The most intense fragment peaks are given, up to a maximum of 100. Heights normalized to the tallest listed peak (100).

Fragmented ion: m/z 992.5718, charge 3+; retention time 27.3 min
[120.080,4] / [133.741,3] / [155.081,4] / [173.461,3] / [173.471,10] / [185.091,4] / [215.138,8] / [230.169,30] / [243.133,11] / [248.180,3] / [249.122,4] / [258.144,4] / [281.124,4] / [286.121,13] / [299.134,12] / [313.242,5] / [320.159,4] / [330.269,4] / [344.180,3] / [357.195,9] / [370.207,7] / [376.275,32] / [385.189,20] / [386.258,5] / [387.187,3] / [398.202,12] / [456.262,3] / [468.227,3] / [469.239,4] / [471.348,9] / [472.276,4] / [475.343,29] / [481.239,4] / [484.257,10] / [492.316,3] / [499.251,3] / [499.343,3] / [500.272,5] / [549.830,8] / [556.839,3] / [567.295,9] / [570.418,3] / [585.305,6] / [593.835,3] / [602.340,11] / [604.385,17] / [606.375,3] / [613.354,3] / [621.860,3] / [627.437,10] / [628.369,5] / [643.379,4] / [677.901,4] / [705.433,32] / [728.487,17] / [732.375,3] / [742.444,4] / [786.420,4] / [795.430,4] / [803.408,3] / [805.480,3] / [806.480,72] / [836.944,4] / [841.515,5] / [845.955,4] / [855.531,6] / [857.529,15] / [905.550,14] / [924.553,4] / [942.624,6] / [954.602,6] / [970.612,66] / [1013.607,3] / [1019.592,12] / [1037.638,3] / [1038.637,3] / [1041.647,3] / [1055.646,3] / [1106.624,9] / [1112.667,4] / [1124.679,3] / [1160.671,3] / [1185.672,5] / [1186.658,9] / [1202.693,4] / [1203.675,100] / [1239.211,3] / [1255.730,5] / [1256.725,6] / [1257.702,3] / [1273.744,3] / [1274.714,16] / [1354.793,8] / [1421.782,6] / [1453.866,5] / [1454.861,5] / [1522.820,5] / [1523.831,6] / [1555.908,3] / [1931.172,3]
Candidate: IETGVLK(tmt)PGMVVTFAPSNVTTEVK(tmt)
How sure: strong, 90%
Elemental formula: C129[13C]8H229N29[15N]2O39S
Mass error: +3.9 ppm
Bond coverage: 20 of 23
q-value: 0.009
Protein's organism: Chaetomium thermophilum
Precursor neutral mass: 2974.694 Da
Interpreted peaks: 1203.675: y9; 806.480: y5; 970.612: b7; 376.275: y1; 705.433: y4; 230.169: cleaved tag; 475.343: y2; 385.189: int PGMV; 604.385: y3; 1274.714: y10; 905.550: y6; 286.121: int PGM; 299.134: int PSN; 398.202: int PSNV; 1019.592: y7; 602.340: y9²⁺; 243.133: b2; 627.437: int GVLK(tmt); 484.257: int PGMVV; 1106.624: y8; 471.348: int LK(tmt); 1186.658: b21²⁺; 215.138: a2; 1354.793: b11; 1256.725: b10 M+1; 585.305: int PGMVVT; 1523.831: y12 M+1; 1421.782: y11; 1255.730: b10; 500.272: b5; 1185.672: y9-H2O; 1522.820: y12; 1454.861: b12 M+1; 1453.866: b12; 628.369: b10²⁺; 120.080: Imm-F; 677.901: b11²⁺; 249.122: int TF; 472.276: a5; 185.091: int PS; 258.144: int TGV; 281.124: int PSN-H2O; 155.081: int PG; 643.379: int K(tmt)PGM; 320.159: int TFA; 344.180: b3; 499.251: int PSNVT; 1124.679: b9; 570.418: int VLK(tmt); 387.187: int ETGV; 613.354: b6

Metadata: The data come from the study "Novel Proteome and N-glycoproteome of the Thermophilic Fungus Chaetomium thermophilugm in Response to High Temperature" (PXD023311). Taxonomy: Thermochaetoides thermophila. Proteins were proteolysed with trypsin. Acquired on Q Exactive Plus with HCD.